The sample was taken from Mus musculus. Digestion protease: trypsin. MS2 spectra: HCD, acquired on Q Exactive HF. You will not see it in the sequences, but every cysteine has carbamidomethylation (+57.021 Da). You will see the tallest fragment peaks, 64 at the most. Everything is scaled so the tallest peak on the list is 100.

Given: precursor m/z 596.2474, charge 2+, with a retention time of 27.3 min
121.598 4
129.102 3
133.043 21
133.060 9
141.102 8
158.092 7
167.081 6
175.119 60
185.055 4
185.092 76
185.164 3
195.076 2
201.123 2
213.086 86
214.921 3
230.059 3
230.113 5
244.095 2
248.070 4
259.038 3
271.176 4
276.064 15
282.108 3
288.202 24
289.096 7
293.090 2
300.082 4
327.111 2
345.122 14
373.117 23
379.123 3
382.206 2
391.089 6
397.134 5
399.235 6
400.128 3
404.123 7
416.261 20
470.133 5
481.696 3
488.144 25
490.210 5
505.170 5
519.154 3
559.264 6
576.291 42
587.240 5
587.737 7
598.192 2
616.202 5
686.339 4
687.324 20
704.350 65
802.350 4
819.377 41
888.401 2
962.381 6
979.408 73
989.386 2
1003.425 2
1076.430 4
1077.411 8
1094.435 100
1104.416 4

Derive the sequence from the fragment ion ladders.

The precursor's neutral mass is 1190.480 Da, given m/z 596.2474 and charge 2+.

Here is the y series, read from the C-terminus and starting from water plus a proton (19.018):
y1 175.119: +156.101 = R
y2 288.202: +113.083 = L/I
y3 416.261: +128.059 = Q
y4 576.291: +160.030 = C(+57.02)
y5 704.350: +128.059 = Q
y6 819.377: +115.027 = D
y7 979.408: +160.031 = C(+57.02)
y8 1094.435: +115.027 = D
From: last y ion; to: whole peptide (MH+); difference: 97.05 = P

The b-ion series, read from the N-terminus, with a start of 1.007 (one proton):
b2 213.086: +212.079 = a mass that would fit D + P
b3 373.117: +160.031 = C(+57.02)
b4 488.144: +115.027 = D
b5 616.202: +128.058 = Q

Peptide matched to the spectrum: PDCDQCQLR, computed mass 1190.481 Da. The mass differences alone cannot distinguish L from I.

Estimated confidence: near certain
Fragment annotation:
- 175.12: y1
- 288.20: y2
- 416.26: y3
- 576.29: y4
- 704.35: y5
- 819.38: y6
- 979.41: y7
- 490.21: y7^2
- 1094.44: y8
- 213.09: b2
- 373.12: b3
- 488.14: b4
- 616.20: b5
- 158.09: y1-NH3
- 271.18: y2-NH3
- 399.24: y3-NH3
- 559.26: y4-NH3
- 687.32: y5-NH3
- 802.35: y6-NH3
- 962.38: y7-NH3
- 481.70: y7-NH3^2
- 1076.43: y8-H2O
- 1077.41: y8-NH3
- 195.08: b2-H2O
- 470.13: b4-H2O
- 598.19: b5-H2O
- 185.09: a2
- 345.12: a3
- 587.24: prec-H2O^2
- 587.74: prec-NH3^2
- 248.07: internal-DC-CO
- 276.06: internal-DC
- 289.10: internal-QC
- 391.09: internal-DCD
- 404.12: internal-CDQ
- 133.04: imm. C(cam)